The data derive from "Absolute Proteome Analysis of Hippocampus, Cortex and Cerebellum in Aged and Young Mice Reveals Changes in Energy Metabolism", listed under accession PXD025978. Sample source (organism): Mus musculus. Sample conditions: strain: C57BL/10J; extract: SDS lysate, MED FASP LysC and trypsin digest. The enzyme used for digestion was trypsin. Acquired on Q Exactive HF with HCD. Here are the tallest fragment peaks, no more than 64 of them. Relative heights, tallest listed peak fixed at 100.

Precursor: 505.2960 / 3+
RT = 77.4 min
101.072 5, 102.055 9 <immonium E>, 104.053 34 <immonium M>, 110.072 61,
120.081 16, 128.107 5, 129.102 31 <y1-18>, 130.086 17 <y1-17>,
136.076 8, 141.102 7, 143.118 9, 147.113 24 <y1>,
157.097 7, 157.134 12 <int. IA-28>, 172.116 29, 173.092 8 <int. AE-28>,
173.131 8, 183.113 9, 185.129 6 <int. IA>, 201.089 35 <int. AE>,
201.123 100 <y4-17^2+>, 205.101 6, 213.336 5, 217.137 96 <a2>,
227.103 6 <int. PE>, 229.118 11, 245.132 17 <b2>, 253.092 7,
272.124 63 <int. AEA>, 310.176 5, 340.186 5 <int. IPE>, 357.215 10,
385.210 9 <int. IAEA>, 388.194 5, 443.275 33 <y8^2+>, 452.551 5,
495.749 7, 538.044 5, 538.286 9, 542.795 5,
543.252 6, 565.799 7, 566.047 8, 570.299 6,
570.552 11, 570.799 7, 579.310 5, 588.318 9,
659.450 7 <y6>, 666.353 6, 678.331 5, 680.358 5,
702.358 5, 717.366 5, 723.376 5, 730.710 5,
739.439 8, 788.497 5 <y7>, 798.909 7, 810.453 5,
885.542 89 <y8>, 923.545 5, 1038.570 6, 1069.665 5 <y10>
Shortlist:
1. MIAEAIPELKASIK - high, 90%
Calculated monoisotopic mass: 1512.8586 Da; Bonds covered: 6 of 13; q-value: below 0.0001; From protein: Malate dehydrogenase, mitochondrial (Mdh2, P08249); Residues: 315-328; Species: Mus musculus; Measured neutral mass: 1512.866 Da